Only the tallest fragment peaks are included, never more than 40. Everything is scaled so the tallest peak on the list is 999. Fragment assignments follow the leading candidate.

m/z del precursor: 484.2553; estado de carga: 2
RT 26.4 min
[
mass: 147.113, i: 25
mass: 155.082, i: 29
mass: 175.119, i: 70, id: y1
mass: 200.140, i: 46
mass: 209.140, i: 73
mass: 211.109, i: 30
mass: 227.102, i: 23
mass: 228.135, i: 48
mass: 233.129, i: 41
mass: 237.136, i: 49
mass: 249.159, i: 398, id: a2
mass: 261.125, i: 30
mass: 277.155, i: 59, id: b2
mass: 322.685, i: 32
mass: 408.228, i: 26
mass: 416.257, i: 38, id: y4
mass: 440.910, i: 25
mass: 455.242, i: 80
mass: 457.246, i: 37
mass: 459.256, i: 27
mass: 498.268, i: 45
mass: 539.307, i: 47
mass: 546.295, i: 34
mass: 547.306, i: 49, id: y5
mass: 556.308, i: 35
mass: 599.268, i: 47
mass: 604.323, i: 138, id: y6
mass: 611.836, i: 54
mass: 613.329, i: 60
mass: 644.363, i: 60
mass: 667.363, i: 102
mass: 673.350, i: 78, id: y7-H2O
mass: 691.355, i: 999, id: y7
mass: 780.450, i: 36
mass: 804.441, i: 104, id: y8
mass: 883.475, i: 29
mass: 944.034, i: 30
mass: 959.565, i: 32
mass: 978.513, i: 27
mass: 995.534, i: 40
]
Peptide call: YLSGMGIAR
Probability correct: 99%
Calculated monoisotopic mass: 966.4957 Da; Error: +0.4 ppm; Explained intensity: 60%; Bonds covered: 6 of 8; From protein: Hypersensitive-induced response protein 2 (HIR2, Q9CAR7); Species: Arabidopsis thaliana

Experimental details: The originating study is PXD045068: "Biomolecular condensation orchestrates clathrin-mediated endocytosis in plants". The analysed material came from Arabidopsis thaliana. Sample details: strain: PSB-D; material: cell suspension culture. The protein sample was treated with trypsin for digestion. Data were collected on Q Exactive.